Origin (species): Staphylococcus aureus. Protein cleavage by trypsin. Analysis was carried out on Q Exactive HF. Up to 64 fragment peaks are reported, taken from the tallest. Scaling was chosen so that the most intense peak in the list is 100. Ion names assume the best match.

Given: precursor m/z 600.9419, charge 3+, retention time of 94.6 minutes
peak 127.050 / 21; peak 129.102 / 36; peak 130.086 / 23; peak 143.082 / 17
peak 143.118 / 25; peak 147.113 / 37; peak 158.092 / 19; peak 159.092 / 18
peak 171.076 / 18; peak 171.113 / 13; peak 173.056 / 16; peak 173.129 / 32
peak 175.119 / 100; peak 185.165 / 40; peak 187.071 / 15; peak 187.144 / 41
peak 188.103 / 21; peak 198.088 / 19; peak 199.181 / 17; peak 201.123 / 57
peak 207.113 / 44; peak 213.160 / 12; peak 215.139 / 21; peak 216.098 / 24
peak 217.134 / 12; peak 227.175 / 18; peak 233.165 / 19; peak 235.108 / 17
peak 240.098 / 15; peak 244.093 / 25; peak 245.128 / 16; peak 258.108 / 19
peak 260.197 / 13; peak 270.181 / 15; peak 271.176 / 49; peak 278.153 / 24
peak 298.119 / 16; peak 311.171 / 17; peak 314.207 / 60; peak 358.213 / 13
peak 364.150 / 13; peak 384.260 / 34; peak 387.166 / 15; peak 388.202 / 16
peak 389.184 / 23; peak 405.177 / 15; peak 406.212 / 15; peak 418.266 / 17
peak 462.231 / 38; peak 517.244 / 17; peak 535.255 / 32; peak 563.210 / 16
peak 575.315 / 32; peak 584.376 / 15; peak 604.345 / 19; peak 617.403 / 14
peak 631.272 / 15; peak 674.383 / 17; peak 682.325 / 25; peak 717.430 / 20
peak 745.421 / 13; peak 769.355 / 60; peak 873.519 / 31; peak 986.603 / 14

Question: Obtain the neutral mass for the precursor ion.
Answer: Taking the proton mass 1.00728 off the m/z and then multiplying by 3 gives 1799.804 Da.

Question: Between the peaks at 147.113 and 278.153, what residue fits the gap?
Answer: Between the peaks lies a gap of 131.040, matching methionine (M), for which the residue mass is 131.040.

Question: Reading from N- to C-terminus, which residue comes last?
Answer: K (lysine).

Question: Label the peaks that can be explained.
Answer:
y6 769.355
y1 147.113
y1-18 129.102
y4 535.255
y5 682.325
y2 278.153
y3-17 389.184
y1-17 130.086
y4-18 517.244
y3-18 388.202
b5 563.210
b2 173.056
y3 406.212

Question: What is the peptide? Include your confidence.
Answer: {"GDENFIADGLSFEQMK": "99%"}

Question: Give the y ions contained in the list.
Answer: y1, y2, y3, y4, y5 and y6.